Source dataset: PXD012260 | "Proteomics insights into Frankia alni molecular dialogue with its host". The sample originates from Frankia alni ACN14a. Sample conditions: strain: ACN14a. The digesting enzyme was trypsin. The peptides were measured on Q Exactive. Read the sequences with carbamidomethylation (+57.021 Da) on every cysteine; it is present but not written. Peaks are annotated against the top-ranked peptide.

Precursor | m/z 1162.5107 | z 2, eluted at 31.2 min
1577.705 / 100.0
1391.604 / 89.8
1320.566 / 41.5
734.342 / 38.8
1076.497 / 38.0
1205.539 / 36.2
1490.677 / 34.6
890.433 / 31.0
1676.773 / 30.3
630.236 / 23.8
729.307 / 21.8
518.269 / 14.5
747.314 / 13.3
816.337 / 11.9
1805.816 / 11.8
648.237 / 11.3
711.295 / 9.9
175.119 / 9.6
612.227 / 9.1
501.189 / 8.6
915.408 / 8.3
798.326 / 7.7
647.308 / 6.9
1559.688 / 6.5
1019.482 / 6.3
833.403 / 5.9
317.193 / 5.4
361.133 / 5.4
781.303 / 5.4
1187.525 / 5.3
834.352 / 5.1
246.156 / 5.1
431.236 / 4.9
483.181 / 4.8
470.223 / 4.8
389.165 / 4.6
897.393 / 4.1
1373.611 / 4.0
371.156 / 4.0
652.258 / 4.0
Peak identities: 175.119 is y1 +R | 246.156 is y2 +A | 317.193 is y3 +A | 431.236 is y4 +N | 518.269 is y5 +S | 647.308 is y6 +E | 734.342 is y7 +S | 833.403 is y8 +V | 890.433 is y9 +G | 1019.482 is y10 +E | 1076.497 is y11 +G | 1205.539 is y12 +E | 1320.566 is y13 +D | 1391.604 is y14 +A | 1490.677 is y15 +V | 1577.705 is y16 +S | 1676.773 is y17 +V | 1805.816 is y18 +E | 361.133 is b4 | 747.314 is b8 | 834.352 is b9 +S | 1187.525 is y12-H2O | 1559.688 is y16-H2O | 501.189 is b6-H2O | 630.236 is b7-H2O | 729.307 is b8-H2O | 816.337 is b9-H2O | 915.408 is b10-H2O | 389.165 is internal TGTE
Rank 1: GSDTGTEVSVADEGEGVSESNAAR
Probability: 99%
Alternatives: none in contention
Elemental formula: C90H146N28O44
Monoisotopic mass: 2323.0048 Da
Error: +0.9 ppm
Intensity explained: 90%
Cleavages seen: 19 of 23
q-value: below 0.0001
Source protein: histidine kinase (FRAAL5212, Q0RFA2)
Location: 301-324
Stretches of unproven order: G1-T4, G5-T6